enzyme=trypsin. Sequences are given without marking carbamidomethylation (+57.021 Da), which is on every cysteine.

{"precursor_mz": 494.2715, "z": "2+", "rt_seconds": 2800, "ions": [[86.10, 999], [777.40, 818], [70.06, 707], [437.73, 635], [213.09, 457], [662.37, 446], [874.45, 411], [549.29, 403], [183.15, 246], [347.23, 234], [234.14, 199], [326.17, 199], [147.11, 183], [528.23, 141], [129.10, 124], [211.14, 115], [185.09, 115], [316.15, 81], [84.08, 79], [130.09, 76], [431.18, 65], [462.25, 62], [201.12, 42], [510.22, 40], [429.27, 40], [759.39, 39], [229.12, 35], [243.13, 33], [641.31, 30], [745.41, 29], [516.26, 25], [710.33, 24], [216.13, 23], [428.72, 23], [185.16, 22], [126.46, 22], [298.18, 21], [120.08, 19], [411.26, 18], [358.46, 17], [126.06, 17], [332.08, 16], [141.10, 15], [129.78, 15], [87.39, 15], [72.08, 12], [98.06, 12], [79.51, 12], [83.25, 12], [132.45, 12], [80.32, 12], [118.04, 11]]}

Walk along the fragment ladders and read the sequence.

The precursor appears at m/z 494.2715 with charge 2+; its neutral mass is 986.528 Da.

y series read C-terminus first; origin at water plus a proton (19.018):
y1 147.11: +128.09 = K
y2 234.14: +87.03 = S
y3 347.23: +113.09 = L/I
y4 462.25: +115.02 = D
y5 549.29: +87.04 = S
y6 662.37: +113.08 = L/I
y7 777.40: +115.03 = D
y8 874.45: +97.05 = P
What remains between the final y ion and the whole peptide (MH+)? 113.09 = L/I

b ladder, starting at 1.007 for a proton, read from the N-terminus:
b2 211.14: +210.13 = perhaps L/I + P (order unknown)
b3 326.17: +115.03 = D
b? 641.31: +315.14 = perhaps E + W (order unknown)
Last b ion to whole peptide (MH+, less water): 328.22 = an unresolved gap

The matching peptide is LPDISDLSK; 986.528 Da is its calculated mass. The mass differences alone cannot distinguish L from I.

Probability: 99%
Ions assigned:
84.08,imm K-NH3
86.10,imm L/I
129.10,y1-H2O
130.09,y1-NH3
147.11,y1
183.15,a2
185.09,int. PD-CO
201.12,int. IS
211.14,b2
213.09,int. PD
216.13,y2-H2O
229.12,int. DI
234.14,y2
298.18,a3
316.15,int. DIS
326.17,b3
347.23,y3
428.72,y8-H2O++
431.18,int. DISD
437.73,y8++
462.25,y4
528.23,int. PDISD
549.29,y5
641.31,b6
662.37,y6
759.39,y7-H2O
777.40,y7
874.45,y8